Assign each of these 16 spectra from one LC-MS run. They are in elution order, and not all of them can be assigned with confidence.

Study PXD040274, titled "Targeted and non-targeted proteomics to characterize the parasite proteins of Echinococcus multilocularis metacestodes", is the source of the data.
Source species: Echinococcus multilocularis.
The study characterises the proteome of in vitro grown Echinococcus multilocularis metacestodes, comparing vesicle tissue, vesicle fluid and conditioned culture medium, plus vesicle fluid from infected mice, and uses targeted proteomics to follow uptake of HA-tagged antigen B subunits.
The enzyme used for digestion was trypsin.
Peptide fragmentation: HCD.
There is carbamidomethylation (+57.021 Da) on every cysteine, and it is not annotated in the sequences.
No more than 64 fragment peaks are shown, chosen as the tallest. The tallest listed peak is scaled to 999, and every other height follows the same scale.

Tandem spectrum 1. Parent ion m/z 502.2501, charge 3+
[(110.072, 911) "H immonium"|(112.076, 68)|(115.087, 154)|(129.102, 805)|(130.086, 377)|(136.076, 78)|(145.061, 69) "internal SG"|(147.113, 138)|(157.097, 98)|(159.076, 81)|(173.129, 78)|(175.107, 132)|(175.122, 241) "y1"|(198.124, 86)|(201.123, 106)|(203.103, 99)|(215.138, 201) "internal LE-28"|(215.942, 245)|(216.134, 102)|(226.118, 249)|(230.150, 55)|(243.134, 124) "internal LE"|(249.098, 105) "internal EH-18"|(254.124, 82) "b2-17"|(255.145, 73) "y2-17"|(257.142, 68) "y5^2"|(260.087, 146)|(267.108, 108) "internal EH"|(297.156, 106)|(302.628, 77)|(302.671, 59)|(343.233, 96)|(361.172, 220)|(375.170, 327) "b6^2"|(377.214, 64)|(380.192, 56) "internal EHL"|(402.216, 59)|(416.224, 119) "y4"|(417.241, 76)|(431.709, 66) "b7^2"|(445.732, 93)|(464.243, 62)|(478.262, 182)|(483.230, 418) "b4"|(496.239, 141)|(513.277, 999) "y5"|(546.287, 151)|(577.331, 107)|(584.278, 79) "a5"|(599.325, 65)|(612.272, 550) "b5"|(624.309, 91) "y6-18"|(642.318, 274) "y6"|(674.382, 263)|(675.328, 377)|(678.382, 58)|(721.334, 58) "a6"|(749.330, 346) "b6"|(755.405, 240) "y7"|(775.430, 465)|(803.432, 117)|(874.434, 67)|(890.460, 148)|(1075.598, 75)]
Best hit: NRPDEHLEPSGPR selected as M+1
Certainty: 99%
Also possible: nothing close

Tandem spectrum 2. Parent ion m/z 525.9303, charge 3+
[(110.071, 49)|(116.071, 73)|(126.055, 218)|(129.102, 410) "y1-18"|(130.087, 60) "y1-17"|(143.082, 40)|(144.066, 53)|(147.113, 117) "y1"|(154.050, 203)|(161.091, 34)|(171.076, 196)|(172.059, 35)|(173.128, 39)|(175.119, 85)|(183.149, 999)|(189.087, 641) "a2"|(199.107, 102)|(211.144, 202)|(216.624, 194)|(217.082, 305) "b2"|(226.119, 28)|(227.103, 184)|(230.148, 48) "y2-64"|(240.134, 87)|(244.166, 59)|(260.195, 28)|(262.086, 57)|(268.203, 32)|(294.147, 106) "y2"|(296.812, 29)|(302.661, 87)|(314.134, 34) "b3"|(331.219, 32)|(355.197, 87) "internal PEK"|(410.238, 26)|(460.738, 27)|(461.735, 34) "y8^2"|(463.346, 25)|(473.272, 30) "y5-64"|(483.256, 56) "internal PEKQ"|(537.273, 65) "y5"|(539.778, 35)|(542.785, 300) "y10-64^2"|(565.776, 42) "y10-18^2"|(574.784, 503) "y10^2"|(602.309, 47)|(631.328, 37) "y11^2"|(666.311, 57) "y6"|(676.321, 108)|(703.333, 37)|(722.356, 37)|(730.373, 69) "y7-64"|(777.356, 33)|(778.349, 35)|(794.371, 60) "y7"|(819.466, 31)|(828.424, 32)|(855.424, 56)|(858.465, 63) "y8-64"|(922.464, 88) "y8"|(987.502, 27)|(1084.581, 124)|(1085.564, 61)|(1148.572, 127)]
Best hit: SEPIPEKQEGSVM[Oxidation]K selected as M+1
Certainty: 99%
Also possible: nothing close

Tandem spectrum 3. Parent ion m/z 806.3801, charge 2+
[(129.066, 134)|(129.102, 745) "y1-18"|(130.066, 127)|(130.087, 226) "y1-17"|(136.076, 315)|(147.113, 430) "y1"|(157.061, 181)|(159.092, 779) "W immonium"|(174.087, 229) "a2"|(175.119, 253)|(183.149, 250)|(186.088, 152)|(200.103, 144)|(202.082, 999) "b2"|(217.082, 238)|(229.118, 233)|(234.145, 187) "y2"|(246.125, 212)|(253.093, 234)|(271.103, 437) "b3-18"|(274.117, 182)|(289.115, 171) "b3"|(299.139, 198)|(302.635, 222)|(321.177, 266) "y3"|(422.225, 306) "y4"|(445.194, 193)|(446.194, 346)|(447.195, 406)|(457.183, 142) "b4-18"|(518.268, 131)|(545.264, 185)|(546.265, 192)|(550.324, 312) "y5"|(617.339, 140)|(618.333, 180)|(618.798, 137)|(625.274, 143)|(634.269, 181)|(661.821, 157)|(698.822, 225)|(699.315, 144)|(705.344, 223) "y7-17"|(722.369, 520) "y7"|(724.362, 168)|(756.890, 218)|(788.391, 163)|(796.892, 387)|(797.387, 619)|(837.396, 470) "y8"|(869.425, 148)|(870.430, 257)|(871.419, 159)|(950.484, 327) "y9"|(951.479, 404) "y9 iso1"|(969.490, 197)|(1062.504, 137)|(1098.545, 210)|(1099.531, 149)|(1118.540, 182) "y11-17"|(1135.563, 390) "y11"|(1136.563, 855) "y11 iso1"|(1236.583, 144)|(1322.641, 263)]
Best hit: NSSWGQIN[Deamidated]GDKTSSK selected as M+2
Certainty: 90%
Also possible: nothing close

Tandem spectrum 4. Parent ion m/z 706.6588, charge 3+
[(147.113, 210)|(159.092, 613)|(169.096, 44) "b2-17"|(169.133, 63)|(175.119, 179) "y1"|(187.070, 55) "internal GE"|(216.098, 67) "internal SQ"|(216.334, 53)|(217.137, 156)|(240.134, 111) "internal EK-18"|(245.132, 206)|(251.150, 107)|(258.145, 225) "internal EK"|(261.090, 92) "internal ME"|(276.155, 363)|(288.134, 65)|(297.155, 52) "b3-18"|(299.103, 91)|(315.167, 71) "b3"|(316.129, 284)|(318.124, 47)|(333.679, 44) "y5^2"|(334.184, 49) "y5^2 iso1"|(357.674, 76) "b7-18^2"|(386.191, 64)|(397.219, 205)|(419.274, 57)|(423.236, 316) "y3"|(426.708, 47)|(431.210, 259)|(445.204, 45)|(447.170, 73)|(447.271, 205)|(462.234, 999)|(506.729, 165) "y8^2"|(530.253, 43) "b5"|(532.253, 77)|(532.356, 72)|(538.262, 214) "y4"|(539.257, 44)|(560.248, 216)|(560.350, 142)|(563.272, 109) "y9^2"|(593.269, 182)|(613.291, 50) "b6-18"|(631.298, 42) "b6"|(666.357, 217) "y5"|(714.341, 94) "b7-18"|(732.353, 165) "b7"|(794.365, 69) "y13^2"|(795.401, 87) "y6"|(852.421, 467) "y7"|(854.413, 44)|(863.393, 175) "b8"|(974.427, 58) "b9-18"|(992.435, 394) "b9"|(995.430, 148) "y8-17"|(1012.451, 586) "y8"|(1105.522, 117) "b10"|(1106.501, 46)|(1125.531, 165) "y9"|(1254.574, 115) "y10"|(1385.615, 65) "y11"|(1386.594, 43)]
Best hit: KGESQTTMEICGEKDFTR selected as M+1
Certainty: 99%
Also possible: nothing close

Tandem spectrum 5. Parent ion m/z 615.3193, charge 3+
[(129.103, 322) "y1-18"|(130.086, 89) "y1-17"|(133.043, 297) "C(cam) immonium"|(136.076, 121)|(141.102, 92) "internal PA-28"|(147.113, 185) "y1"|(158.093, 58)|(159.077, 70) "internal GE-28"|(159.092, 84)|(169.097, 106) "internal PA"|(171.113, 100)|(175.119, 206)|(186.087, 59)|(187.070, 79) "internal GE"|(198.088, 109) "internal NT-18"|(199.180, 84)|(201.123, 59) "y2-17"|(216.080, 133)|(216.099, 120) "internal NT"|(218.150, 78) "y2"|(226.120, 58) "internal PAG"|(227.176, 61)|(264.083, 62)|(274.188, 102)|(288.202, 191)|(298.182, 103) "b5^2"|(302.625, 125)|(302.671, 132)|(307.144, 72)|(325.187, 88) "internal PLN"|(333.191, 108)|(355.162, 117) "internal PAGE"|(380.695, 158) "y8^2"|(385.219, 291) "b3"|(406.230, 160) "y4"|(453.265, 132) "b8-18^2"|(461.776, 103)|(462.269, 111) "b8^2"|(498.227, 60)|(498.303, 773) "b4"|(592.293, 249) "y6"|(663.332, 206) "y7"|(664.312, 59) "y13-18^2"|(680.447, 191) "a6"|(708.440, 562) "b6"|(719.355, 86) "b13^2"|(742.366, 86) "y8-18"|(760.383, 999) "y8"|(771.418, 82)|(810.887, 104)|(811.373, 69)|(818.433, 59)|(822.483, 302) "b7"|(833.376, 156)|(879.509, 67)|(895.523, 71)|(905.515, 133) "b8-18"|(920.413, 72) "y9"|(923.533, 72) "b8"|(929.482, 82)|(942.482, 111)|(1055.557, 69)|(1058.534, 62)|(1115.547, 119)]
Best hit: RLDLPLNTCPAGESTAK selected as M+1
Certainty: 99%
Also possible: nothing close

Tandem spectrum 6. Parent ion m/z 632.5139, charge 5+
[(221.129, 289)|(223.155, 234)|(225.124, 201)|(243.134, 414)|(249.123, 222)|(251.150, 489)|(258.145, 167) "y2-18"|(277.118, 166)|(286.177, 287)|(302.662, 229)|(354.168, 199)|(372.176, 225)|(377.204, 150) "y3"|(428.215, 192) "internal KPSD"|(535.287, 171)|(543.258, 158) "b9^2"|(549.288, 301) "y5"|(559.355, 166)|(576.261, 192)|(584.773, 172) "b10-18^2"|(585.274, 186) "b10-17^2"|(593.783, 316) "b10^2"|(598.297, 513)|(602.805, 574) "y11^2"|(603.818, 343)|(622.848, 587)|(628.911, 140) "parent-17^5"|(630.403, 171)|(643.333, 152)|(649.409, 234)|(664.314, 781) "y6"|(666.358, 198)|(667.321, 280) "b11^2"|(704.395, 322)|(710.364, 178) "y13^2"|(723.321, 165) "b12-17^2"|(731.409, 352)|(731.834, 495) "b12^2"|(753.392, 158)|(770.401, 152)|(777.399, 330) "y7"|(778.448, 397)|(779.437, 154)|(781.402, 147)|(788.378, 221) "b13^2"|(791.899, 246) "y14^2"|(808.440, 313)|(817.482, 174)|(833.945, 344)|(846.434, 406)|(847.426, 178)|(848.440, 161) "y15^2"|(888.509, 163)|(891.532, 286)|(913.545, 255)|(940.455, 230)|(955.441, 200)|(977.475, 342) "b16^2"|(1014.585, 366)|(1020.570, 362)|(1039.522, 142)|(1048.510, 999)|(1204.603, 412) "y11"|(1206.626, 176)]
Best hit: KDERPGECITFELYSKPSDKIDATTEK selected as M+1
Certainty: 90%
Also possible: nothing close

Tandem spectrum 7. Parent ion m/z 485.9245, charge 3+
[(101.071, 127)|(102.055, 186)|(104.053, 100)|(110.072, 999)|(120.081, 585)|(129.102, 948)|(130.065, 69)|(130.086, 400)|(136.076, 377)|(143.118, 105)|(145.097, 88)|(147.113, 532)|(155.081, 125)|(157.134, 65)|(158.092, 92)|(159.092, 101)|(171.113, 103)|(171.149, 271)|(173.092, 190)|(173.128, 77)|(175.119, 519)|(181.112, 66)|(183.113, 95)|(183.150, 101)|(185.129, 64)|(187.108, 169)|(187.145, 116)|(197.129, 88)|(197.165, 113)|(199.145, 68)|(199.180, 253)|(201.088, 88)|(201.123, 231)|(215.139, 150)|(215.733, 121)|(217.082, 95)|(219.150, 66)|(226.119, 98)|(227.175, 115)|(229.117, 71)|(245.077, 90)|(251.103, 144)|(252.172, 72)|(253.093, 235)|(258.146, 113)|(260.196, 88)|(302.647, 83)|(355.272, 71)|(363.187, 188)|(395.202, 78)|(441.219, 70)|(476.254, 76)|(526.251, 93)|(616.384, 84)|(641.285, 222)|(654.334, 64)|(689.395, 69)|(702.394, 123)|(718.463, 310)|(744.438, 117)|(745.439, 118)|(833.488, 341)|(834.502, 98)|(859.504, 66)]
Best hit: unknown

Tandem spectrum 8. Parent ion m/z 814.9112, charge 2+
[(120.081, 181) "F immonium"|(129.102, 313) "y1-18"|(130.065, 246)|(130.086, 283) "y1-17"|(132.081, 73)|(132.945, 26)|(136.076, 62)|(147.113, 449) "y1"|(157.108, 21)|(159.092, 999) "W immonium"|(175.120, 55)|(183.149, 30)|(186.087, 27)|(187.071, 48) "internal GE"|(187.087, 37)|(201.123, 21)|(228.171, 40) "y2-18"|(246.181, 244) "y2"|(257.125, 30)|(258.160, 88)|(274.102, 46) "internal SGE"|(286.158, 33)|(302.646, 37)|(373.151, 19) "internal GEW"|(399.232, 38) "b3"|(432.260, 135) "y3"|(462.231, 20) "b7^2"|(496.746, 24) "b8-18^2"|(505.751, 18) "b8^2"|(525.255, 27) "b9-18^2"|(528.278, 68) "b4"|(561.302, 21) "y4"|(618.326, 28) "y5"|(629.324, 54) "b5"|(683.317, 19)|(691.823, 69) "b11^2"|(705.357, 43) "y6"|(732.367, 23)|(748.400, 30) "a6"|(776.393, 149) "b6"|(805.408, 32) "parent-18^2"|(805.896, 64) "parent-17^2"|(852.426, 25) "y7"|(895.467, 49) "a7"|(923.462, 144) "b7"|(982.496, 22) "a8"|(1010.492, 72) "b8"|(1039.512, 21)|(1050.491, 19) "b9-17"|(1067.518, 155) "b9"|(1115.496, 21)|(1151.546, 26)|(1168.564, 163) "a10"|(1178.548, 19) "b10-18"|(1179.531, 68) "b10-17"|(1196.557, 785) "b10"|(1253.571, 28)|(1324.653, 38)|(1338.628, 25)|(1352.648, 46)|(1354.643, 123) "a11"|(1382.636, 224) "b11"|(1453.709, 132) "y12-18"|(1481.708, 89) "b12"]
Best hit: RLEETFFSGEWVK selected as M+1
Certainty: 99%
Also possible: nothing close

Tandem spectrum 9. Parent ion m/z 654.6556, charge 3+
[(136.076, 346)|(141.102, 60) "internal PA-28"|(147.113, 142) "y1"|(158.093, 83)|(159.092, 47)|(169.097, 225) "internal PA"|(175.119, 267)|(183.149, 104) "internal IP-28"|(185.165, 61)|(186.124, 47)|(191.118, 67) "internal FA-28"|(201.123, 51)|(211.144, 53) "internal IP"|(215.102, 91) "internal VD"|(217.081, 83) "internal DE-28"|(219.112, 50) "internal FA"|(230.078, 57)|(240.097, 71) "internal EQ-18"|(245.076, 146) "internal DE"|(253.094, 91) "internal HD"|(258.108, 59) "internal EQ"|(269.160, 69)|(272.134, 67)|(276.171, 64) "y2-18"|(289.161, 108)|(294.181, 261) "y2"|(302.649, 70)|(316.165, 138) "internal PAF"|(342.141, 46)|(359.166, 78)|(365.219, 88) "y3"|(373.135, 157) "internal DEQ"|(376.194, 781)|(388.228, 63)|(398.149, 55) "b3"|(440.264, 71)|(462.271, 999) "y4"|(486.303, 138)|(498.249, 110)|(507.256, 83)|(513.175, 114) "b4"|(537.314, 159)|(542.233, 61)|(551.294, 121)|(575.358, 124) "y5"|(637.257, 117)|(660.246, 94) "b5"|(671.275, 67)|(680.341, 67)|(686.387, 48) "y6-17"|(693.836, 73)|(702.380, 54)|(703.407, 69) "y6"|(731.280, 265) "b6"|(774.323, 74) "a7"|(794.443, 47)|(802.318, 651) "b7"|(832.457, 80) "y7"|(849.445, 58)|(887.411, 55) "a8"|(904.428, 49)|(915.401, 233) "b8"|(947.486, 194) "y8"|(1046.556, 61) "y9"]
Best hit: MEHDFAAIVDEQIPAFK selected as M+1
Certainty: 99%
Also possible: nothing close

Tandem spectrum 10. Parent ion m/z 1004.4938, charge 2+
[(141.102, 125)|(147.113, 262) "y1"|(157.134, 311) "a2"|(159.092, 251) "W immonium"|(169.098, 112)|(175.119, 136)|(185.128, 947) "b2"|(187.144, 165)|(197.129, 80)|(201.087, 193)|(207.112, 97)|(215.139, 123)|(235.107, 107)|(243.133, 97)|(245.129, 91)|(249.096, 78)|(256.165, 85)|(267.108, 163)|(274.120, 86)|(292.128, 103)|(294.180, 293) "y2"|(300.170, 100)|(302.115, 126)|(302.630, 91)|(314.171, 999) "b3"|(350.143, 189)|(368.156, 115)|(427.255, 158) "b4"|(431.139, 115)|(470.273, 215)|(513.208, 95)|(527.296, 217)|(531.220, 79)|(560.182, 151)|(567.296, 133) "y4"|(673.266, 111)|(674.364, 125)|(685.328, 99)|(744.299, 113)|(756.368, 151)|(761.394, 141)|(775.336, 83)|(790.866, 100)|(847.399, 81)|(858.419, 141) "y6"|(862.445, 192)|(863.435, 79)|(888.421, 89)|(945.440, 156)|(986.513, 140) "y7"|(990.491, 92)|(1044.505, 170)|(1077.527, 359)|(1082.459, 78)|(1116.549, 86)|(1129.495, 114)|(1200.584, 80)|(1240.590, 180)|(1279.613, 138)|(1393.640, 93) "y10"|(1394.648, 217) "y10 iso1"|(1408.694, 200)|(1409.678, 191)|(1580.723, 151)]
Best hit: IAELWDYEKYQCIFK selected as M+2
Certainty: 90%
Also possible: IAELWDYEKYQ[Deamidated]CIFK selected as M+1 [5%]
A deamidated peptide is hard to tell from a heavier isotope of the unmodified one.

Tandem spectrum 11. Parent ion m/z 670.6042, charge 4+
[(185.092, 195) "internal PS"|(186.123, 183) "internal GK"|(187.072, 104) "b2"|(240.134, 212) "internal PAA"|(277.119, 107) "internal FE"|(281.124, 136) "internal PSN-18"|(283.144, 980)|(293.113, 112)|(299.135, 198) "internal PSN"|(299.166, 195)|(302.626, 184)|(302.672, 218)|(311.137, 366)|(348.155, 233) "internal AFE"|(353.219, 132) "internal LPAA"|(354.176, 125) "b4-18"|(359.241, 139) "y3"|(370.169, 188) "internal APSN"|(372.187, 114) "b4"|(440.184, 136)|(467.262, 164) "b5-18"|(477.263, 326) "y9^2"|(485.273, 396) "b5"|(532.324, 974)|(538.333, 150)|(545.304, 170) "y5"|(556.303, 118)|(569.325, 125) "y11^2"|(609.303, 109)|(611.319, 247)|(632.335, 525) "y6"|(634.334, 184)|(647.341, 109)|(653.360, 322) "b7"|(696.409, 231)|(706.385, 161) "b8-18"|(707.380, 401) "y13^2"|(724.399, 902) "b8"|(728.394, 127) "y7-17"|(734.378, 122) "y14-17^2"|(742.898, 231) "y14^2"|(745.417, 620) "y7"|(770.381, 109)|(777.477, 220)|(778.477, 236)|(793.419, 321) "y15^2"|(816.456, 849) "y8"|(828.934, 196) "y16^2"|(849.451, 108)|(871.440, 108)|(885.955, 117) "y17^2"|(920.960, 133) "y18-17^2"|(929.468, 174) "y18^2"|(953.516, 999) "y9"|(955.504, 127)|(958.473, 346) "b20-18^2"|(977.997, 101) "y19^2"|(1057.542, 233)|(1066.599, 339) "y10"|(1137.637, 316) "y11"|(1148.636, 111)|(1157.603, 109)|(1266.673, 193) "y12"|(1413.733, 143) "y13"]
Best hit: AN[Deamidated]GKLPAAPSNATAFEALHALSGELAR selected as M+1
Certainty: 90%
Also possible: nothing close

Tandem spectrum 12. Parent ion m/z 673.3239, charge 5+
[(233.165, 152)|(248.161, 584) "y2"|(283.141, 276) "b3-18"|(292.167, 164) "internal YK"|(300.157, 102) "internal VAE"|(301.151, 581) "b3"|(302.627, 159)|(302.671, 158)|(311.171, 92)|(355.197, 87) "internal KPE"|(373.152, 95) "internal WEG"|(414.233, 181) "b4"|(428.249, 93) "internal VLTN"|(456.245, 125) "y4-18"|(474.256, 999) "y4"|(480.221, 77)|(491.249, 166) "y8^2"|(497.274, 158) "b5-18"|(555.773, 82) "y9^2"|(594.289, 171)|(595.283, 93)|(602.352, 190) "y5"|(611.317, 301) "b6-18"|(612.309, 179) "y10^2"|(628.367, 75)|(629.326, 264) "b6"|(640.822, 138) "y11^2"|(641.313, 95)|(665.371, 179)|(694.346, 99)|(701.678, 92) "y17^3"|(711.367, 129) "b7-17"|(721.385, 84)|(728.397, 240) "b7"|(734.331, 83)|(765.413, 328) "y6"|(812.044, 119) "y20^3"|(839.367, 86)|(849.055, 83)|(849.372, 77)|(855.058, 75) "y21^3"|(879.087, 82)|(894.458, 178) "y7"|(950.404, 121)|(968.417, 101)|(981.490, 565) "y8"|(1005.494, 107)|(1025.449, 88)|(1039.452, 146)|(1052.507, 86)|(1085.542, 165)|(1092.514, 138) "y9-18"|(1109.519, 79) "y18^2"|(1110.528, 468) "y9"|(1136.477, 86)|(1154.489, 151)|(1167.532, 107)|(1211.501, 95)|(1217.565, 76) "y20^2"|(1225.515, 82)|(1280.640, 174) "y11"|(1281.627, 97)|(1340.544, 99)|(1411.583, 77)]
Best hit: NSVLTNVAETDDGRFFWEGLESEYKPETK selected as M+1
Certainty: 99%
Also possible: nothing close

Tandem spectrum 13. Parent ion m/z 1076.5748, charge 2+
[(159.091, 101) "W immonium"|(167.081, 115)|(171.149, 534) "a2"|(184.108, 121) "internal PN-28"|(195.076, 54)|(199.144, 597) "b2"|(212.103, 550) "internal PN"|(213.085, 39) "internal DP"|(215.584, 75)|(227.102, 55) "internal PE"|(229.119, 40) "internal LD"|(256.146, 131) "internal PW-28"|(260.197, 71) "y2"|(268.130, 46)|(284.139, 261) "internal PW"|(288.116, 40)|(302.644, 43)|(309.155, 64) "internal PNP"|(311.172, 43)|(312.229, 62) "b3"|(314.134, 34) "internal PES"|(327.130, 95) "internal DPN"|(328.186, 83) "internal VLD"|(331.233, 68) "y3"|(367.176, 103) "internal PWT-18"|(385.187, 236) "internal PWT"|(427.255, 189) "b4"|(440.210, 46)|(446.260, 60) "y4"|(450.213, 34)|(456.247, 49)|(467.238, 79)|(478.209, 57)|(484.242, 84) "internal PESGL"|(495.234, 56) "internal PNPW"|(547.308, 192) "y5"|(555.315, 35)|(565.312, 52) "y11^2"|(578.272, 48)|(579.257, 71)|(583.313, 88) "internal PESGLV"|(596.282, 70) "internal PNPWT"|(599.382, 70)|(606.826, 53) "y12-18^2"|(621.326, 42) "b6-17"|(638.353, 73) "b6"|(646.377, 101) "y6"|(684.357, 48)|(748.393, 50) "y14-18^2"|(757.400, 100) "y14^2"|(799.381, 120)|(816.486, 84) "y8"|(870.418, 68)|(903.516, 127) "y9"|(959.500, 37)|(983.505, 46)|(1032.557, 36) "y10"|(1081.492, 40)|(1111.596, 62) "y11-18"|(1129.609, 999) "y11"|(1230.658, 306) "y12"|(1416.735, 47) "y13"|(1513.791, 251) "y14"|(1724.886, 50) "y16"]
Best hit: VVLDPNPWTPESGLVTDALK selected as M+1
Certainty: 99%
Also possible: nothing close

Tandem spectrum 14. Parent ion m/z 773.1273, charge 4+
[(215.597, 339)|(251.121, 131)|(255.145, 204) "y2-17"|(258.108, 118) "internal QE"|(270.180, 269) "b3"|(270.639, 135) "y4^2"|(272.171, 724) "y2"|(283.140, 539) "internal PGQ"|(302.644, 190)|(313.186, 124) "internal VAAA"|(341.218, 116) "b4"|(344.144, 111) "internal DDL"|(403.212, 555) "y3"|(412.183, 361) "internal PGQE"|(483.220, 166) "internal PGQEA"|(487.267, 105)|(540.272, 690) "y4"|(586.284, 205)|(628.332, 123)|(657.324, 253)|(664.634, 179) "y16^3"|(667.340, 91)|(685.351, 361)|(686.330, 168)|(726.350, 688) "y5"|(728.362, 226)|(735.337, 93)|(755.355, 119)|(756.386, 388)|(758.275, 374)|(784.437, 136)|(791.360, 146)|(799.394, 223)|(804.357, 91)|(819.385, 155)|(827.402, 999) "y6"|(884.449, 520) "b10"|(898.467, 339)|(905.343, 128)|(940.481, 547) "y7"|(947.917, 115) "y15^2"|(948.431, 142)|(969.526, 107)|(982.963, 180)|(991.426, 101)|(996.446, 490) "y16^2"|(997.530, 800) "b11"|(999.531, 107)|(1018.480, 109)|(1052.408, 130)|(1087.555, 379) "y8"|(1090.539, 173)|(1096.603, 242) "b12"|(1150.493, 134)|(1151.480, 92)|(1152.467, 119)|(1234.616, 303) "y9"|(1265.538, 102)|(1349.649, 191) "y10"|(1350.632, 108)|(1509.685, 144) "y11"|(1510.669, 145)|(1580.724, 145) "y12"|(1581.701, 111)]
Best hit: VVAAAGGKDDLVPGQEACDFFLTWHMPR selected as M+2
Certainty: 99%
Also possible: nothing close

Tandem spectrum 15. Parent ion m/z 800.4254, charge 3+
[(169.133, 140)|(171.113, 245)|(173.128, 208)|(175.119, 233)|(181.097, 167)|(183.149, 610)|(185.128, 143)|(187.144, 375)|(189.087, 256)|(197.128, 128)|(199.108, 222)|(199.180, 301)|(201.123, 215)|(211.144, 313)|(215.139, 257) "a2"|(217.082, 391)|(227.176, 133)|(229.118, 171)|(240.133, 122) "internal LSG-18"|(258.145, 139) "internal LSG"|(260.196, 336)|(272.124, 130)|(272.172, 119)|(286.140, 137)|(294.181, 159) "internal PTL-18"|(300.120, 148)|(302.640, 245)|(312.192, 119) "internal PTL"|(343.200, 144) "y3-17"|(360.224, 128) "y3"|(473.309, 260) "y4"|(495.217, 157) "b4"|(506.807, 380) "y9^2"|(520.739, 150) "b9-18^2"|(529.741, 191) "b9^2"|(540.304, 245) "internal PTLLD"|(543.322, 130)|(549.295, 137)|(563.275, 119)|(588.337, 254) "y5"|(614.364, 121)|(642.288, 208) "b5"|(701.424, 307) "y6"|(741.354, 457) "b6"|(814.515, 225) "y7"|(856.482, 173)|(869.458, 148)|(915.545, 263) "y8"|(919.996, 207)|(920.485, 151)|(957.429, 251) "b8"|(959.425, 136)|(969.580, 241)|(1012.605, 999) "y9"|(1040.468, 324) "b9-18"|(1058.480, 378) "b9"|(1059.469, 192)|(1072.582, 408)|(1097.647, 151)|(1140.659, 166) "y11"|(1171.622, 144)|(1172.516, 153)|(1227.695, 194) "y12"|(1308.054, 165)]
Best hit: LEHDFVTDTLSGAPTLLDLNVK selected as M+1
Certainty: 99%
Also possible: nothing close

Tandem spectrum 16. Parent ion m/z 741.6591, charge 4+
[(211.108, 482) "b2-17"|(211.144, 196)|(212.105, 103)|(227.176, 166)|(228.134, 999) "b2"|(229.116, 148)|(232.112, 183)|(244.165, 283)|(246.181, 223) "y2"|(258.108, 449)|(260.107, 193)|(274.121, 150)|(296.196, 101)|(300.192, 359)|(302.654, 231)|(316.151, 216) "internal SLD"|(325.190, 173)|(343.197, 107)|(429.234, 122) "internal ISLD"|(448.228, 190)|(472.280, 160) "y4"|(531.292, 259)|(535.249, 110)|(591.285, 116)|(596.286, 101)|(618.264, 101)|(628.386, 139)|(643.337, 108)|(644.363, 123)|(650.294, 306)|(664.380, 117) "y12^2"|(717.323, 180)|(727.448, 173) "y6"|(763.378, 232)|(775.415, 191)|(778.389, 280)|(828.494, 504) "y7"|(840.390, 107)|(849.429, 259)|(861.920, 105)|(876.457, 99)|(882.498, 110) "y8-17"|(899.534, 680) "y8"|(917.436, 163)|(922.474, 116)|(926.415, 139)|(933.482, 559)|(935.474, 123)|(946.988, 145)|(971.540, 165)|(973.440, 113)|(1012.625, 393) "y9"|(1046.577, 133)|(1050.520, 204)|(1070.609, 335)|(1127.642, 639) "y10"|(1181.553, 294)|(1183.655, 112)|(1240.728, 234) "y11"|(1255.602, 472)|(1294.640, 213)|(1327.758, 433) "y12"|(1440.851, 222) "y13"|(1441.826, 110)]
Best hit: VQMGVWAMHASPLIISLDLATVRPEVK selected as M+2
Certainty: 90%
Also possible: nothing close